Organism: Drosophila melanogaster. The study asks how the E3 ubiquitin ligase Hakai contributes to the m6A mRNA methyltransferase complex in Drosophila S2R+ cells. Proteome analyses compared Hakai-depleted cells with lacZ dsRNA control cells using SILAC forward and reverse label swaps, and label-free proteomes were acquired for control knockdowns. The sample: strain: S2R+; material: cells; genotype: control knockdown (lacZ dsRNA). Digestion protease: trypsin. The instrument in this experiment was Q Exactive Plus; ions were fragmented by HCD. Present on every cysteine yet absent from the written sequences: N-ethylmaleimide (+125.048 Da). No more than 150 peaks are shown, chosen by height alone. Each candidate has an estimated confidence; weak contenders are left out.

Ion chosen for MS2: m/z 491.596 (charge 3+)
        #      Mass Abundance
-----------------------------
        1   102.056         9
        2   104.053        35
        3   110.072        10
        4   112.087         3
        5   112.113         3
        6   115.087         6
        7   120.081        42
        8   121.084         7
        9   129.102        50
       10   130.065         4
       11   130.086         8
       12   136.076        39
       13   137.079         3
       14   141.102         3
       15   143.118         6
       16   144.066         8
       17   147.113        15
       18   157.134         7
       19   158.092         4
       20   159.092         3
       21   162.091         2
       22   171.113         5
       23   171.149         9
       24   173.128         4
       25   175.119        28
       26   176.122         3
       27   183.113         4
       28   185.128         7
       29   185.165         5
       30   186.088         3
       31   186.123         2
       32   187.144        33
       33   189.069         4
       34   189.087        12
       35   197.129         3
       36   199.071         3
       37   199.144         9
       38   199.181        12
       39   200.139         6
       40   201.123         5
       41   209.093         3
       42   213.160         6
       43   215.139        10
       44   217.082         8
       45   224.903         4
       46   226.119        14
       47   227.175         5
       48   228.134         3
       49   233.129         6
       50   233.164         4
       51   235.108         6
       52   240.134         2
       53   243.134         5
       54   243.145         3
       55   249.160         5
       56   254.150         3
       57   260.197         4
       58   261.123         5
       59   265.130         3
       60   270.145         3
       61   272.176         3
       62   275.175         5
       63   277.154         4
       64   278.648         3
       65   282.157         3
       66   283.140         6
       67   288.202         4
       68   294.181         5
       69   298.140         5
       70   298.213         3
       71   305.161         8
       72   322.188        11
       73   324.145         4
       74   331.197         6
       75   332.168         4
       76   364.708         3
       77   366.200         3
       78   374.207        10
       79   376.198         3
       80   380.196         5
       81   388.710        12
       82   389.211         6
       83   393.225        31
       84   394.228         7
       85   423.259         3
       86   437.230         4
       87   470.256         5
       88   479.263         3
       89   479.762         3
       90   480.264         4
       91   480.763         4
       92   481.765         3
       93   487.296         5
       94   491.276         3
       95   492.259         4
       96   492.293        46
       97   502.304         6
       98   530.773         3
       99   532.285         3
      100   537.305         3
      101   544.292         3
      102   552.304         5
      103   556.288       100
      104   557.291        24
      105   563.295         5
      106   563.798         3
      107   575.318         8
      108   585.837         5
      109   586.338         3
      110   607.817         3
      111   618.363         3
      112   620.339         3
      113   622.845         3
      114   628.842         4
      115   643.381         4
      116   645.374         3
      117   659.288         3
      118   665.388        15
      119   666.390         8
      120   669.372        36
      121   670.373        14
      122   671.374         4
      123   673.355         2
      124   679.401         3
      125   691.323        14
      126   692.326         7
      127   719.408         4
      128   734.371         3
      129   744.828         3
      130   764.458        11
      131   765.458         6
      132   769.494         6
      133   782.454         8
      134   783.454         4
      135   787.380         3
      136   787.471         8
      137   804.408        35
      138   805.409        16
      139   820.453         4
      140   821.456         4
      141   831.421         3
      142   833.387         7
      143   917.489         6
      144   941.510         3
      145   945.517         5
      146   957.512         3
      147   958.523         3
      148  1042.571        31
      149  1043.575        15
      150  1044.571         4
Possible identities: {"MGNKPYLIYAFR": "99%"}
Mods: none
Formula: C70H105N17O16S
Matched intensity: 50%
Peak identities: 104.053: imm. M | 112.087: imm. R-NH3 | 120.081: imm. F | 121.084: imm. F M+1 | 136.076: imm. Y | 137.079: imm. Y M+1 | 158.092: y1-NH3 | 175.119: y1 | 176.122: y1 M+1 | 189.069: b2 | 199.181: LI-CO internal | 227.175: LI internal | 233.129: PY-CO internal | 235.108: YA internal | 243.145: NK internal | 249.160: YL-CO internal | 261.123: PY internal | 277.154: YL internal | 278.648: y4 2+ | 305.161: y2-NH3 | 322.188: y2 | 374.207: PYL internal | 376.198: y3-NH3 | 393.225: y3 | 394.228: y3 M+1 | 502.304: KPYL internal | 556.288: y4 | 557.291: y4 M+1 | 585.837: y9 2+ | 586.338: y9 2+ M+1 | 669.372: y5 | 670.373: y5 M+1 | 671.374: y5 M+2 | 691.323: b6 | 692.326: b6 M+1 | 782.454: y6 | 783.454: y6 M+1 | 787.380: b7-NH3 | 804.408: b7 | 805.409: b7 M+1 | 917.489: b8 | 945.517: y7 | 1042.571: y8 | 1043.575: y8 M+1 | 1044.571: y8 M+2
Looks chimeric with: TLLWHTTPQVFK, 3+, precursor 490.94. Ions: 147.113: y1 | 215.139: b2 | 294.181: y2 | 618.363: y5 | 719.408: y6 | 820.453: y7 | 957.512: y8